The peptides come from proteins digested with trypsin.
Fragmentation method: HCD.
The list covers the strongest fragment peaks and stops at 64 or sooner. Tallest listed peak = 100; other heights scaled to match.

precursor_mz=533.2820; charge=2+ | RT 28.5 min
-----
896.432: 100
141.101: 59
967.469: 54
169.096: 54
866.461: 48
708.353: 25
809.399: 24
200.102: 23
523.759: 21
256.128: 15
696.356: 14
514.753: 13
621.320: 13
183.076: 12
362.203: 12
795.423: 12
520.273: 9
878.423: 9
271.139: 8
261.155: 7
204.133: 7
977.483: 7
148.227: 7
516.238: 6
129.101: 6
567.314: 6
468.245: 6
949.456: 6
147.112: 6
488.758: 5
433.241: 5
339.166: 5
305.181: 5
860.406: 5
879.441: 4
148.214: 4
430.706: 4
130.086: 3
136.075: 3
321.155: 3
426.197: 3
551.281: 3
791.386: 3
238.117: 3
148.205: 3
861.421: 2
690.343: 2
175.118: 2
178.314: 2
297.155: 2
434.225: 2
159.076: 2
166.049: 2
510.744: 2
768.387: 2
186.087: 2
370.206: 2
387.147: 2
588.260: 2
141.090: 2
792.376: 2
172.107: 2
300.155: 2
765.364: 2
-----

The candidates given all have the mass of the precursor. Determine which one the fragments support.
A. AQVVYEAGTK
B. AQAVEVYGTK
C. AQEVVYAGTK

B

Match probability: 0.99
Annotation: y1 (147.112); y3 (305.181); y4 (468.245); y5 (567.314); y6 (696.356); y7 (795.423); y8 (866.461); b2 (200.102); b3 (271.139); b4 (370.206); y1-H2O (129.101); y1-NH3 (130.086); y9-NH3 (977.483); y9-H2O++ (488.758); b2-NH3 (183.076); a2 (172.107); internal-AVE (300.155); imm. Y (136.075)